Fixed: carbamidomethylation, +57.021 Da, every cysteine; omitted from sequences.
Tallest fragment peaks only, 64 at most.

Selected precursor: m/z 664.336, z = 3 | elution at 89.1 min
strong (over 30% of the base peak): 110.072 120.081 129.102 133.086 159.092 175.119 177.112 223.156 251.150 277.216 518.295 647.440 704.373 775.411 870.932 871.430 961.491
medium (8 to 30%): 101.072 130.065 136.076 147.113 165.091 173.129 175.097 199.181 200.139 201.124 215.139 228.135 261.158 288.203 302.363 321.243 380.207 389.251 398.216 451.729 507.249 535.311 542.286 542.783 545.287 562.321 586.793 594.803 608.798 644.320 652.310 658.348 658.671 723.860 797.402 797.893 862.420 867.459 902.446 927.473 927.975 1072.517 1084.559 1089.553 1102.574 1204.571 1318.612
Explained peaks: 101.07 Imm-Q | 110.07 Imm-H | 120.08 Imm-F | 159.09 Imm-W | 175.12 y1+ | 215.14 internal TL | 223.16 a2+ | 251.15 b2+ | 261.16 internal LF | 288.20 y2+ | 380.21 b3-H2O+ | 389.25 y3+ | 398.22 b3+ | 451.73 b7++ | 507.25 b8-NH3++ | 518.30 y4+ | 545.29 b4+ | 608.80 b9++ | 644.32 b10++ | 704.37 y5+ | 723.86 y11++ | 775.41 y6+ | 797.40 y12++ | 862.42 y13-NH3++ | 870.93 y13++ | 871.43 y13++ iso1 | 902.45 b7+ | 927.47 y14++ | 927.98 y14++ iso1 | 961.49 y7+ | 1072.52 y8-NH3+ | 1089.55 y8+ | 1204.57 y9+ | 1318.61 y10+
Best hit: HLFFKNDQWAWETLR
How sure: secure
Competing matches: none close
Modified residues: none | Theoretical neutral mass: 1989.9850 Da | Taxon: Homo sapiens

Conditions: The sample material stems from Homo sapiens. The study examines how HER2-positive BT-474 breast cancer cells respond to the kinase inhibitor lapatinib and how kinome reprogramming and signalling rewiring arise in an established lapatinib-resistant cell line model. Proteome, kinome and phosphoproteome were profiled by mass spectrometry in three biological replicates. Proteins were proteolysed with trypsin. Spectra were acquired by HCD fragmentation.